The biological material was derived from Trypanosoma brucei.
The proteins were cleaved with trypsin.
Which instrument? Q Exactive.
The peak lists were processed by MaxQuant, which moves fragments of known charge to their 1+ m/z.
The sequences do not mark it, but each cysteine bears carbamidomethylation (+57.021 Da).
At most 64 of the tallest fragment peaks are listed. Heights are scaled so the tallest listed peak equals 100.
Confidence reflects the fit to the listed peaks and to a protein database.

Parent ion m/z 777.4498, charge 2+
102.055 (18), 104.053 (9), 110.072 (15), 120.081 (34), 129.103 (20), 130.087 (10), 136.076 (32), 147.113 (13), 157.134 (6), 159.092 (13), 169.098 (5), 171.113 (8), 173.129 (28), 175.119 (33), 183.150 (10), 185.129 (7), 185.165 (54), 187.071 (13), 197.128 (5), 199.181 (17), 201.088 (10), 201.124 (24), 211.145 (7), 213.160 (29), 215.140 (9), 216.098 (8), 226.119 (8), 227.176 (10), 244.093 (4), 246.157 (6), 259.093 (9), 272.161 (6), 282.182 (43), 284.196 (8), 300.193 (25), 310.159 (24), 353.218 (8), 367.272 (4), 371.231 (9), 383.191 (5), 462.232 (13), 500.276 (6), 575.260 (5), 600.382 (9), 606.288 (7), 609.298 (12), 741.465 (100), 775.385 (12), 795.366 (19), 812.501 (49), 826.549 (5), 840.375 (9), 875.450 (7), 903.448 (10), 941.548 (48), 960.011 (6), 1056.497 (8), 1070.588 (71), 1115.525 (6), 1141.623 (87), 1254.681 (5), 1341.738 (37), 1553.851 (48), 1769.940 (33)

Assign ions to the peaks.
102.055 [immonium E] | 157.134 [int. IA-CO] | 169.098 [int. AP] | 173.129 [int. IS-CO] | 175.119 [y1] | 183.150 [int. PL-CO] | 185.129 [int. IA] | 185.165 [a2] | 197.128 [int. LT-H2O] | 201.088 [int. AE] | 201.124 [int. IS] | 211.145 [int. PL] | 213.160 [b2] | 215.140 [int. LT] | 259.093 [int. EE] | 272.161 [int. SIA] | 282.182 [b3-H2O] | 300.193 [b3] | 741.465 [y7] | 812.501 [y8] | 941.548 [y9] | 1070.588 [y10] | 1141.623 [y11] | 1341.738 [y13]

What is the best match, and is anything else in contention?
VISIAEEAPLTAALR
Confidence in the match: firm

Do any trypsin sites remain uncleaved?
Zero missed sites.